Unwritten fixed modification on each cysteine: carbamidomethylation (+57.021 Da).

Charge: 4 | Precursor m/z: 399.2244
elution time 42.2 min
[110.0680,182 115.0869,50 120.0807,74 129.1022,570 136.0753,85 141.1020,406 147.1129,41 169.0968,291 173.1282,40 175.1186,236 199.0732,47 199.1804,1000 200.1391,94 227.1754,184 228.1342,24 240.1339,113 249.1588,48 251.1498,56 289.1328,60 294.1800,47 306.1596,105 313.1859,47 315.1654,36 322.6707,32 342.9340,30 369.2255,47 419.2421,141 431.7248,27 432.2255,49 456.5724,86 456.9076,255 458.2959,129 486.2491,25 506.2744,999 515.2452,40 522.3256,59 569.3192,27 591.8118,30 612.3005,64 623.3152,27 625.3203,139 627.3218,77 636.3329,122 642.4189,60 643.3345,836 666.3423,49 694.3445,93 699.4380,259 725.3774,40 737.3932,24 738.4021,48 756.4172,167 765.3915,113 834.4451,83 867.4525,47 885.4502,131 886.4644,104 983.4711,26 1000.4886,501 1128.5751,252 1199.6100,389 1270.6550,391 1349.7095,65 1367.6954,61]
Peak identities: 175.1186 -> y1 | 306.1596 -> y2 | 419.2421 -> y3 | 506.2744 -> y4 | 643.3345 -> y5 | 756.4172 -> y6 | 885.4502 -> y7 | 1000.4886 -> y8 | 1128.5751 -> y9 | 1199.6100 -> y10 | 1270.6550 -> y11 | 1367.6954 -> y12 | 456.5724 -> y12^3+ | 227.1754 -> b2 | 289.1328 -> y2-17 | 625.3203 -> y5-18 | 738.4021 -> y6-18 | 867.4525 -> y7-18 | 983.4711 -> y8-17 | 627.3218 -> y11-17^2+ | 1349.7095 -> y12-18 | 199.1804 -> a2 | 141.1020 -> internal PA-28 | 169.0968 -> internal PA | 200.1391 -> internal AK | 240.1339 -> internal PAA | 251.1498 -> internal LH | 315.1654 -> internal AKD | 612.3005 -> internal PAAKDE
Interpretation: LLPAAKDELHSLMR
Estimated confidence: 99%
Mods: none
Calculated monoisotopic mass: 1592.8708 Da
Mass error: -1.5 ppm
Intensity explained: 70%
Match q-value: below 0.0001
Protein match: ADP-ribosylation factor family protein (SMACR_04918, A0A8S8ZPC8)
Observed mass: 1592.868 Da

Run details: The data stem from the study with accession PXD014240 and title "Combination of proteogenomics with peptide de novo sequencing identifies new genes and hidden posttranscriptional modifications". The sample was prepared from Sordaria macrospora. The proteins were cleaved with trypsin.